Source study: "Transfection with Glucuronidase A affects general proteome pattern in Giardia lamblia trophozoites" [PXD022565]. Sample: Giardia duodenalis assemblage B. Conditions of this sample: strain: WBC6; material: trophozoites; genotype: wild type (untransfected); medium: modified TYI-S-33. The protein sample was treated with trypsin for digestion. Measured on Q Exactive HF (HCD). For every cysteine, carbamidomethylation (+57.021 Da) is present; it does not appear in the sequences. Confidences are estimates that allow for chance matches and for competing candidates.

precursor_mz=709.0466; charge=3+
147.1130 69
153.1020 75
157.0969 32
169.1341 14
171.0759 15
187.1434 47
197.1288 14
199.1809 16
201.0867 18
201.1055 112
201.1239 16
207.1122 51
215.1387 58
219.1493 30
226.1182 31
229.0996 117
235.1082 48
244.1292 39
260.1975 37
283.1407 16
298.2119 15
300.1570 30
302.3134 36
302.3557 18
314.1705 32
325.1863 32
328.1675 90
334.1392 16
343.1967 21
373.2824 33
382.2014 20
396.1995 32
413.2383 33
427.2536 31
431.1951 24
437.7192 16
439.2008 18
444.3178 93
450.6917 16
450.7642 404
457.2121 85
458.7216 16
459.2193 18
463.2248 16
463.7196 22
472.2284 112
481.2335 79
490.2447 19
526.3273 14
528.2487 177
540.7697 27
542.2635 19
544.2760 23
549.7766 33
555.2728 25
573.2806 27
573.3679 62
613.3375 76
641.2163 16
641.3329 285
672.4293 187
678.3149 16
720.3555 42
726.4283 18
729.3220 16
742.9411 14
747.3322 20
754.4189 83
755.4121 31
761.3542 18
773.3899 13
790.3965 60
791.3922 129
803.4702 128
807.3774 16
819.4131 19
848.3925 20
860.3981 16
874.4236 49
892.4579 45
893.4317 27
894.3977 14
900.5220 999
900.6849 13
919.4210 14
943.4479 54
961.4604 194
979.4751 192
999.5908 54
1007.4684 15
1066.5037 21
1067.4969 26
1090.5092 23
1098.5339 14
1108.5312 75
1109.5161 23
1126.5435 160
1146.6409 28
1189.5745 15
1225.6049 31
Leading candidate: LTDKDFATSFVPMVEALIK
Est. probability: 99%
Next best: none in contention
PTMs: none
Precursor error: +0.1 ppm
Backbone bonds with an ion: 14 of 18
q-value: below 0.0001
Order not fixed by the main ion series: L1-T2, D3-D5, T8-S9
Ion assignments:
147.1130  y(1)+
187.1434  y(3)++
197.1288  b(2)-H2O+
201.0867  int EA
201.1055  int PM-CO
207.1122  int SF-CO
215.1387  b(2)+
229.0996  int PM
235.1082  int SF
244.1292  int DK
260.1975  y(2)+
298.2119  int ALI
300.1570  int VEA
314.1705  int EAL
328.1675  int VPM
334.1392  int DFA
373.2824  y(3)+
396.1995  b(7)++
413.2383  int VEAL
427.2536  int EALI
431.1951  int MVEA
437.7192  b(8)-H2O++
444.3178  y(4)+
450.7642  y(8)++
457.2121  int PMVE
481.2335  b(9)-H2O++
490.2447  b(9)++
528.2487  int PMVEA
555.2728  b(5)-H2O+
573.2806  b(5)+
573.3679  y(5)+
641.3329  int PMVEAL
672.4293  y(6)+
720.3555  b(6)+
773.3899  b(7)-H2O+
791.3922  b(7)+
803.4702  y(7)+
874.4236  b(8)-H2O+
900.5220  y(8)+
961.4604  b(9)-H2O+
979.4751  b(9)+
999.5908  y(9)+
1108.5312  b(10)-H2O+
1109.5161  b(10)-NH3+
1126.5435  b(10)+
1225.6049  b(11)+